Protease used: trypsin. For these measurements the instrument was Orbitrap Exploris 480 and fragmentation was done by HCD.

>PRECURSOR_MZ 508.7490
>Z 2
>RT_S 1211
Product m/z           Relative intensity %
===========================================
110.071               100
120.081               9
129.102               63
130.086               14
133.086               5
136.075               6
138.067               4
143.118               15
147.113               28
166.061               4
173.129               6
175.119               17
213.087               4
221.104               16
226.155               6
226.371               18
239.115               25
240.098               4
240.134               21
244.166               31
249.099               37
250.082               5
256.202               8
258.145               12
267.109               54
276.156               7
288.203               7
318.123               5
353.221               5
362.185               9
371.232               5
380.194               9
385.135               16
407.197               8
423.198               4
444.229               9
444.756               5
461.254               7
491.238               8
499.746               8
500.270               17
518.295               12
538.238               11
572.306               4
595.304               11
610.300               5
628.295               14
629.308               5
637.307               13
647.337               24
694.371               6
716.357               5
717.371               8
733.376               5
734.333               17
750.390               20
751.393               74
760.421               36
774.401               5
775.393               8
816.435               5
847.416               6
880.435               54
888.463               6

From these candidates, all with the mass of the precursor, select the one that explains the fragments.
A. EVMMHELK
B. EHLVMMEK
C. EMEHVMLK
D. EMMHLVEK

Select B (EHLVMMEK).

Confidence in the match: 99%
Marked peaks: immonium H = 110.071, y1-H2O = 129.102, b2 = 267.109, b2-H2O = 249.099, y1 = 147.113, a2 = 239.115, b4 2+ = 240.134, y6 = 750.390, y1-NH3 = 130.086, y5 = 637.307, y2-H2O = 258.145, y4 = 538.238, b3-H2O = 362.185, y7 2+ = 444.229, b3 = 380.194, y3 = 407.197, precursor-H2O 2+ = 499.746, y2 = 276.156, b4-H2O = 461.254, b5 = 610.300
Further peaks fit a co-eluting peptide: HEGVFIC(cam)R/2 at m/z 509.25, with y1 = 175.119, b4 = 423.198, y4 = 595.304, y5 = 694.371, y6 = 751.393, y7 = 880.435